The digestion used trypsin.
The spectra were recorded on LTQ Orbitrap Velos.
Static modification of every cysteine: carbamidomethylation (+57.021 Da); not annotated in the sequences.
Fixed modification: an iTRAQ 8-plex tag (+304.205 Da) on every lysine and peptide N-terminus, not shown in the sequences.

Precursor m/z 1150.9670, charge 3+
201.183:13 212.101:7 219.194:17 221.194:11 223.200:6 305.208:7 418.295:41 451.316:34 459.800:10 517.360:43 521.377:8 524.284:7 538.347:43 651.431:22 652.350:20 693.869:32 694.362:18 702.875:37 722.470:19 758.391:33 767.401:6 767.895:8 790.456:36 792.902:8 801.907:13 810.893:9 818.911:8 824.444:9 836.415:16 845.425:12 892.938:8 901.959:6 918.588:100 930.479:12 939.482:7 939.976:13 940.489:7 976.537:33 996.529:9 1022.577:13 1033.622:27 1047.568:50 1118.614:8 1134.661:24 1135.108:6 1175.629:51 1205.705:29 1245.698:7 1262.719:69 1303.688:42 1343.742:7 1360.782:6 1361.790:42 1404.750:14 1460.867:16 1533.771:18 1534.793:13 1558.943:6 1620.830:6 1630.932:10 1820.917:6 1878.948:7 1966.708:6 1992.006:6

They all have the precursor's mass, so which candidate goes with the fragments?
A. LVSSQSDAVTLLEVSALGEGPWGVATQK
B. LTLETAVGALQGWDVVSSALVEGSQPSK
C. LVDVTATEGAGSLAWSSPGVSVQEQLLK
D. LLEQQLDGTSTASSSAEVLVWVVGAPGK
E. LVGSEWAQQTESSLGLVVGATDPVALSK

The answer is LVGSEWAQQTESSLGLVVGATDPVALSK, option E.

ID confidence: 99%
Explained peaks: [(451.32, "y_1 +K"), (538.35, "y_2 +S"), (651.43, "y_3 +L"), (722.47, "y_4 +A"), (918.59, "y_6 +PV"), (459.80, "y_6++"), (1033.62, "y_7 +D"), (1134.66, "y_8 +T"), (1205.71, "y_9 +A"), (1262.72, "y_10 +G"), (1361.79, "y_11 +V"), (1460.87, "y_12 +V"), (418.30, "b_1 +L"), (517.36, "b_2 +V"), (790.46, "b_5 +GSE"), (976.54, "b_6 +W"), (1047.57, "b_7 +A"), (1175.63, "b_8 +Q"), (1303.69, "b_9 +Q"), (1404.75, "b_10 +T"), (1533.77, "b_11 +E"), (1820.92, "b_14 +SSL"), (1245.70, "y_10-NH3")]